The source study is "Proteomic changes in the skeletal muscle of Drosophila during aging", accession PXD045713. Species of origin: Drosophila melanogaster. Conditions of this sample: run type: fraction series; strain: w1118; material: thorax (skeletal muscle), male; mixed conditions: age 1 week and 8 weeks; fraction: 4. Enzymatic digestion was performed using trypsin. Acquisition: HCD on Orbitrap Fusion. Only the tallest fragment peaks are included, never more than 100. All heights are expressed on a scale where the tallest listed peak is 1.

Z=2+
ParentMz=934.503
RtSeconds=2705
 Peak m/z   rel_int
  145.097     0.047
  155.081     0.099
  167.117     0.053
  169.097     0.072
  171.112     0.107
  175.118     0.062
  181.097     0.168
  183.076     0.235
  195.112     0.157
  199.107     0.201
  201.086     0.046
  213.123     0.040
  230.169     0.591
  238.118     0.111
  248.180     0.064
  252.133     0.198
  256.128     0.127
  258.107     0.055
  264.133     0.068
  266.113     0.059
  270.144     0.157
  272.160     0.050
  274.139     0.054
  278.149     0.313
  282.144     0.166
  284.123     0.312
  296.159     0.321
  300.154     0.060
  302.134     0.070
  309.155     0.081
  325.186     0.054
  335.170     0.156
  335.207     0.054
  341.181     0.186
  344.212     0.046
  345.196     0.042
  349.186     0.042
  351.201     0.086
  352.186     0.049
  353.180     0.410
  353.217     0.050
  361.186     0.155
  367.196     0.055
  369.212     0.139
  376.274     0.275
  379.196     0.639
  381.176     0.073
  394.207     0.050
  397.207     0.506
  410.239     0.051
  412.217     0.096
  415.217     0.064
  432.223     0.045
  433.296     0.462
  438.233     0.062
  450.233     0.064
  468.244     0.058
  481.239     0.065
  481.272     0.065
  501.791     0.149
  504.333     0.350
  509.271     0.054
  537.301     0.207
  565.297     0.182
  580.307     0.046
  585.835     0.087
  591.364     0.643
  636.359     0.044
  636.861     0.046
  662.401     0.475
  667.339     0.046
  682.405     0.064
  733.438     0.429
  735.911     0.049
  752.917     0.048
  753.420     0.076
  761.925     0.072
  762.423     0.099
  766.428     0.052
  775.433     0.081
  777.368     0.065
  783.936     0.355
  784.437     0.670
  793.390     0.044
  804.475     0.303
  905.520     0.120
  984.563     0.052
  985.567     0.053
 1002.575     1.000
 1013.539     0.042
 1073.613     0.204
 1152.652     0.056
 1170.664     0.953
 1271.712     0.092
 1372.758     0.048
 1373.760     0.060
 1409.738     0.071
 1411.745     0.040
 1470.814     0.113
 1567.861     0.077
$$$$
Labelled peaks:
167.117: int PP-CO
169.097: int PA
171.112: int TP-CO
181.097: int TP-H2O
183.076: b2-H2O
195.112: int PP
199.107: int TP
201.086: b2
230.169: intact tag
252.133: int ATP-H2O
270.144: int ATP
274.139: a3
278.149: int TPP-H2O
282.144: int PTT-H2O
284.123: b3-H2O
296.159: int TPP
300.154: int PTT
302.134: b3
341.181: int APTA
367.196: int ATPP
376.274: y1
381.176: b4-H2O
397.207: int TPPT
412.217: int PTAAA
433.296: y2
438.233: int PAPTA
468.244: int PTTPA
501.791: y9(2+)
504.333: y3
509.271: int PAPTAA
565.297: int PPTTPA
585.835: y11(2+)
591.364: y4
636.359: y12(2+)
636.861: y12(2+)+i
662.401: y5
733.438: y6
777.368: b8-H2O
783.936: y15(2+)
784.437: y15(2+)+i
804.475: y7
905.520: y8
984.563: y9-H2O
985.567: y9-H2O+i
1002.575: y9
1073.613: y10
1152.652: y11-H2O
1170.664: y11
1271.712: y12
1372.758: y13
1373.760: y13+i
Likeliest peptide: [Acetyl]-SATPPTTPAPTAAASAGK[TMT6plex]
Chance of being right: 99%
Alternatives: none
Modified residues: acetylation on the N-terminus and a TMT 6/10/11-plex tag on K18 | Molecular formula: C78[13C]4H135N20[15N]O28 | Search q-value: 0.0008 | Order taken from the database: S1-A2